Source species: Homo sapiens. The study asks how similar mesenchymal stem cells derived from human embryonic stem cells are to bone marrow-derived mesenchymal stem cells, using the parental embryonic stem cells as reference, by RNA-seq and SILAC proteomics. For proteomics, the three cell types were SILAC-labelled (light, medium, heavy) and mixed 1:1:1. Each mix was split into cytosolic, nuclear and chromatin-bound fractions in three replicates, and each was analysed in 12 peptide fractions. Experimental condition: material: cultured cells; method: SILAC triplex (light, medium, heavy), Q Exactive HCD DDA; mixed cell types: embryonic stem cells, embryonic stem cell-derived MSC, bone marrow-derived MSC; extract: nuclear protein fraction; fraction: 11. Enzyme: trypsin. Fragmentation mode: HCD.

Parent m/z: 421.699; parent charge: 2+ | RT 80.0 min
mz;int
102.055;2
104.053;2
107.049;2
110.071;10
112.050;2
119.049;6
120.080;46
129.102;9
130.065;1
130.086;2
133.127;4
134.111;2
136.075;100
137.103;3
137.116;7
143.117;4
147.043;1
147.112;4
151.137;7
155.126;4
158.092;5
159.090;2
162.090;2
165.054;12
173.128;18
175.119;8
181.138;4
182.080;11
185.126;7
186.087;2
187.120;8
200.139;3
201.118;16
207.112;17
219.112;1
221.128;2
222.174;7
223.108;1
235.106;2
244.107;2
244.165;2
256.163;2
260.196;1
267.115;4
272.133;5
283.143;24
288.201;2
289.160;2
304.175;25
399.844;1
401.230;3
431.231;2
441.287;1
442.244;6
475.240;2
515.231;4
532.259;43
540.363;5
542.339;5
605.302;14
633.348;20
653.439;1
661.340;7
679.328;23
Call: YFGWNR 99%
Molecular formula: C41H51N11O9 | Monoisotopic mass: 841.3871 Da | Intensity explained: 48% | Protein match: DNA excision repair protein ERCC-5 (ERCC5, P28715) | Organism: Homo sapiens | Neutral mass: 841.383 Da
Identified fragments: immonium Y 136.08, immonium F 120.08, y4 532.26, a2 283.14, y5 679.33, y1 175.12, y1-NH3 158.09, y2-NH3 272.13, y4-NH3 515.23, immonium W 159.09, internal GW 244.11, y2 289.16, y3 475.24